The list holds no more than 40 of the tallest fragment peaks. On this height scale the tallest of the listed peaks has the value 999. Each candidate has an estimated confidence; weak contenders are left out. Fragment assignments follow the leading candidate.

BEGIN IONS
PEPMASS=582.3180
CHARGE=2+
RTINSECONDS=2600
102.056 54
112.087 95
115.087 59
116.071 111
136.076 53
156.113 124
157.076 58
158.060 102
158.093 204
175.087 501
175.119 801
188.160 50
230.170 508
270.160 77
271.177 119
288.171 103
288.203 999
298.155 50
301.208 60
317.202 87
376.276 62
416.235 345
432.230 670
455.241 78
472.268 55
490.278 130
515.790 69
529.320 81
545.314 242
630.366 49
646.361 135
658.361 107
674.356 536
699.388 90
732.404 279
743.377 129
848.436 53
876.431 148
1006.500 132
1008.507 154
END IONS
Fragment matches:
y2+ 288.203
y1+ 175.119
b2+ 432.230
b4+ 674.356
tag ion 230.170
y5+ 732.404
b3+ 545.314
y1-NH3+ 158.093
b5+ 876.431
a4+ 646.361
y3+ 490.278
y2-NH3+ 271.177
imm. R-NH3 112.087
b1+ 317.202
y3-H2O+ 472.268
imm. E 102.056
a5+ 848.436
Plausible peptides:
- (+229.16)-SDLEW(+15.99)LR (probable)
Share of listed intensity explained: 66%; Bond coverage: 6 of 6; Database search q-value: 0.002; Species: Mus musculus; Precursor neutral mass: 1162.621 Da

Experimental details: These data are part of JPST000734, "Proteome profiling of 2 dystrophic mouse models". The sample analysed here came from Mus musculus. The sample: strain: C57BL/6 background; material: tibialis anterior muscle; health: mixed: healthy and Duchenne muscular dystrophy models; time: 16 weeks of age; multiplexed genotypes: wild type, mdx, mdx52 (3 mice each); fraction: IEF fraction 35. Protease for the digest: trypsin. Spectra were acquired by HCD fragmentation; the instrument was Q Exactive.